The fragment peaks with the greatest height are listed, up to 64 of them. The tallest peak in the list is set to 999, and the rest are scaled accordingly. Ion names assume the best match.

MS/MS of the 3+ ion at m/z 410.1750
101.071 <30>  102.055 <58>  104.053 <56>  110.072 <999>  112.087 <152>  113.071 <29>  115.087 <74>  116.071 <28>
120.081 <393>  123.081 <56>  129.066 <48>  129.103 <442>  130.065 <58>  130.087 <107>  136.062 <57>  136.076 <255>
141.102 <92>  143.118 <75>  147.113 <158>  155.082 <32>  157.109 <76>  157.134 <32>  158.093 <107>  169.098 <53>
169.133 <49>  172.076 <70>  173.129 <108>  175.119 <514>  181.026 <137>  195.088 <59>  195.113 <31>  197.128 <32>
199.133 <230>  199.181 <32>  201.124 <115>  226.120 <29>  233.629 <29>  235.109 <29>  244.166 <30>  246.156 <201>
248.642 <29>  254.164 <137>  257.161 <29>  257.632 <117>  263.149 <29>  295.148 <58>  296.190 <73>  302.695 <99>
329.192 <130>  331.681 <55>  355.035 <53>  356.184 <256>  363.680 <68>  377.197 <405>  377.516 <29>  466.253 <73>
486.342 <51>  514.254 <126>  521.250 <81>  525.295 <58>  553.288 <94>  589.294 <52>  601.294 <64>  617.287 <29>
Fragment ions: Imm-M = 104.053, Imm-H = 110.072, Imm-R-NH3 = 112.087, Imm-F = 120.081, y1-H2O = 157.109, y1-NH3 = 158.093, y1 = 175.119, y2 = 246.156, b2 = 254.164, y4^2 = 257.632, y3 = 377.197, precursor-H3PO4^3 = 377.516, y4 = 514.254, b5-H3PO4 = 617.287
Best hit: RPM(ox)S(ph)FHMAR (prob. 99%)
Modifications: oxidation on M3 and phosphorylation on S4
Theoretical neutral mass: 1227.5042 Da
Error: -0.9 ppm
Explained intensity: 45%
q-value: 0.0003
Protein: Uncharacterized protein (NCU00068, U9W307)
Location: 157-165
Organism: Neurospora crassa
Neutral mass: 1227.503 Da

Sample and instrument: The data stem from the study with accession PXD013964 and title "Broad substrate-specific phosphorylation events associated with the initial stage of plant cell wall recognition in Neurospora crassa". Taxon: Neurospora crassa. Conditions of this sample: strain: FGSC 2489; genotype: wild type; medium: Vogel's salts, pre-grown on 2% sucrose; treatment: D-glucose; dose: 2 mM; time: 2 minute; extract: IMAC phosphopeptide enrichment. Proteins were digested with trypsin. Tandem mass spectra were obtained on Q Exactive.